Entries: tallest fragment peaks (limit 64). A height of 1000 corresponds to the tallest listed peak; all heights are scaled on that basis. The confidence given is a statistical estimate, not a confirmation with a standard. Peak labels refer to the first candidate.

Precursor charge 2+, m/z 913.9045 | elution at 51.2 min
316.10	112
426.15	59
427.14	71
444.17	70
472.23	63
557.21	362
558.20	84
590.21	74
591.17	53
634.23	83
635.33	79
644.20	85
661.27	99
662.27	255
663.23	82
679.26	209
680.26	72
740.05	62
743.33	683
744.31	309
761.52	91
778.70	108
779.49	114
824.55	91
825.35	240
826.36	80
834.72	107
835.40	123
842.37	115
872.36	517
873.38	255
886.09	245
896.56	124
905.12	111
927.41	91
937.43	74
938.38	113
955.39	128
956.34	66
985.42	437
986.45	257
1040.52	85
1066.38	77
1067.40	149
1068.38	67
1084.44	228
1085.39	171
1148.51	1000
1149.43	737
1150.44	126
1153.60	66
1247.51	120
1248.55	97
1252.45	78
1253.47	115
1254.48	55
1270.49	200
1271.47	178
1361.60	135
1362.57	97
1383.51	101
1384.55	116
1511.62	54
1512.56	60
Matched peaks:
  316.10 y2
  426.15 y3-18
  427.14 y3-17
  444.17 y3
  557.21 y4
  558.20 y4+i
  661.27 b6-18
  662.27 b6-17
  663.23 b6-17+i
  679.26 b6
  680.26 b6+i
  743.33 y5
  744.31 y5+i
  761.52 y11(2+)
  825.35 b7-17 or b13(2+)
  842.37 b7
  872.36 y6
  873.38 y6+i
  905.12 precursor-18(2+)
  927.41 a8
  937.43 b8-18
  938.38 b8-17
  955.39 b8
  956.34 b8+i
  985.42 y7
  986.45 y7+i
  1066.38 b9-18
  1067.40 b9-17
  1068.38 b9-17+i
  1084.44 b9
  1085.39 b9+i
  1148.51 y8
  1149.43 y8+i
  1247.51 y9
  1248.55 y9+i
  1252.45 b10-18
  1253.47 b10-17
  1254.48 b10-17+i
  1270.49 b10
  1271.47 b10+i
  1361.60 y10
  1362.57 y10+i
  1383.51 b11
  1511.62 b12
  1512.56 b12+i
Proposed peptides:
  ASFC[+57.0215]NVYLEWIQHC[+57.0215] 99%
Modified residues: carbamidomethylation on C4 and carbamidomethylation on C14
Mass error: +1.6 ppm
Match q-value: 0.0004
Neutral mass: 1825.794 Da

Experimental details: Sample conditions: run type: standard; material: synthetic tryptic peptide pool. The measurements used Orbitrap Fusion ETD as the mass spectrometer and CID for fragmentation. Fragment tolerance: 0.5 m/z. Sample: chemically synthesised peptides.